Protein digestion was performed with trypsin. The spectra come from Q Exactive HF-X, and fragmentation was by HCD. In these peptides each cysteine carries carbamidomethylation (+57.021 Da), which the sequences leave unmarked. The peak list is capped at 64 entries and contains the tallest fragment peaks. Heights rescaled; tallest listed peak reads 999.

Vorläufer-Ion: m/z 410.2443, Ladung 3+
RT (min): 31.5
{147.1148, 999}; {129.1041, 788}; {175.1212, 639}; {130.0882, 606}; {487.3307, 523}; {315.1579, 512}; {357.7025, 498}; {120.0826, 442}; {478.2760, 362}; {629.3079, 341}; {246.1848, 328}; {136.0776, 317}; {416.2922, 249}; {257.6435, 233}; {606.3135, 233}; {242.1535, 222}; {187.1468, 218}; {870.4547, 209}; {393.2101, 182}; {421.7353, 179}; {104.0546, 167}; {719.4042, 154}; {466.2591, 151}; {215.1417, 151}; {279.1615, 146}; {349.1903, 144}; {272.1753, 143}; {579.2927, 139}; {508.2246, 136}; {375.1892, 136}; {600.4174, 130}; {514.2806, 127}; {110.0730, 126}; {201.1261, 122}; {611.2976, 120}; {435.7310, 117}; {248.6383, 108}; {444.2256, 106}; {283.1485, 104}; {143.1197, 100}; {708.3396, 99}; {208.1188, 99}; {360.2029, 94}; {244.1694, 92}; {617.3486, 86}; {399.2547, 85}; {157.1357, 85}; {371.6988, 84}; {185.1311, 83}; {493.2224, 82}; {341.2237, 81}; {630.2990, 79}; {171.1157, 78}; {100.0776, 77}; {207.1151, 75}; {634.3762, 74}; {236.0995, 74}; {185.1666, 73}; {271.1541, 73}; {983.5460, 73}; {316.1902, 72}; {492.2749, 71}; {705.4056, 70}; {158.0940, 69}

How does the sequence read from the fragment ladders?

The neutral mass is 1227.711 Da for the 3+ precursor at m/z 410.2443.

y ladder from the C-terminus, baseline water + proton = 19.018:
y1 147.1148: +128.0970 = K
y2 246.1848: +99.0700 = V
y4 416.2922: +170.1074 = perhaps A + V, or G + L/I (order unknown)
y5 487.3307: +71.0385 = A
y6 600.4174: +113.0867 = L/I
Step from the last y ion to MH+: 628.30 = an unassigned stretch

b series, N-terminal end first, starting from the mass of a proton (1.007):
b2 271.1541: +270.1468 = perhaps N + R (order unknown)
b3 399.2547: +128.1006 = K
b4 514.2806: +115.0259 = D
b5 629.3079: +115.0273 = D
b ion 870.4547: +241.1468 = perhaps L/I + Q (order unknown)
b ion 983.5460: +113.0913 = L/I
Remainder from the last b ion to MH+ minus water: 227.16 = perhaps K + V (order unknown)

Across the two ladders, b 870.4547 to the complement of y 416.2922: 57.02 = G

Putting the steps together: [270.1468 Da]KDDLAGLVK. This is not a full sequence. L = Leu or Ile.

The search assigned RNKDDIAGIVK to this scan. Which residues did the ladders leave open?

270.1468 Da is RN, whose residues add up to 270.144.
Its calculated mass is 1227.694 Da, and the precursor gives 1227.711.

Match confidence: almost certain, 99%
Peak identities: 147.1148 (y1); 129.1041 (y1-18); 130.0882 (y1-17); 487.3307 (y5); 315.1579 (b5^2); 629.3079 (b5); 246.1848 (y2); 416.2922 (y4); 257.6435 (b4^2); 242.1535 (internal-IAG); 870.4547 (b8); 600.4174 (y6); 514.2806 (b4); 611.2976 (b5-18); 435.7310 (b8^2); 248.6383 (b4-18^2); 143.1197 (internal-GI-28); 244.1694 (y5^2); 399.2547 (b3); 157.1357 (internal-IA-28); 371.6988 (b6^2); 185.1311 (internal-IA); 341.2237 (internal-AGIV); 171.1157 (internal-GI); 271.1541 (b2); 983.5460 (b9); 492.2749 (b9^2)